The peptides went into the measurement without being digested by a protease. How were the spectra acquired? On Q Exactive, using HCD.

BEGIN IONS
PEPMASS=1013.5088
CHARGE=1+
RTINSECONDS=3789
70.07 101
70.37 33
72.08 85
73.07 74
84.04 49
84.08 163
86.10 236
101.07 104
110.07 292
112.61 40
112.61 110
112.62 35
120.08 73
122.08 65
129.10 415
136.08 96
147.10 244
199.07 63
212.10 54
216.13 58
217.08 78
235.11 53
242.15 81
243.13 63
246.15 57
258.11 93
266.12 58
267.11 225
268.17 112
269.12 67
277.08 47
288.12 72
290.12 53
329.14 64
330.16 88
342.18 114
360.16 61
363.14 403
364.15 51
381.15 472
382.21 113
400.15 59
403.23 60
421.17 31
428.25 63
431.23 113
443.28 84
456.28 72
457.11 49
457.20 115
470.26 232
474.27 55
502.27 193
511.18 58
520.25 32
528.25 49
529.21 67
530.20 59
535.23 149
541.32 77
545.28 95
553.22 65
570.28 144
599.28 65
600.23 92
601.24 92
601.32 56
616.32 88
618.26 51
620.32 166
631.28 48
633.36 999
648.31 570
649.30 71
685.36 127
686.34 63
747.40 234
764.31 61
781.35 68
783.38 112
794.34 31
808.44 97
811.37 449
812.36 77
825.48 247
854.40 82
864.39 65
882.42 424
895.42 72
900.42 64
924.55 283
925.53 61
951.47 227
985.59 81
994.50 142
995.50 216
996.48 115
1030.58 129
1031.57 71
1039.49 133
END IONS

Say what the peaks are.
y6 = 633.36, y7 +N = 747.40, b2 +HE = 267.11, b3 +N = 381.15, b5 +PG = 535.23, b6 +L = 648.31, b7 +Y = 811.37, b8 +A = 882.42, b6-NH3 = 631.28, b8-H2O = 864.39, a6 = 620.32, a7 = 783.38, precursor-H2O = 995.50, precursor-NH3 = 996.48, internal PGL = 268.17, internal NPG = 269.12, internal NPGL = 382.21, internal PGLYA = 502.27, Imm-P = 70.07, Imm-E-H2O = 84.04, Imm-L/I = 86.10, Imm-H = 110.07, Imm-Y = 136.08

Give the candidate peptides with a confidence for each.
HENPGLYAL
Posterior probability: 99%

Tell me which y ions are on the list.
y6 and y7.

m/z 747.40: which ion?
What appears at m/z 747.40 is y7, namely the last 7 residues (NPGLYAL), charge 1+.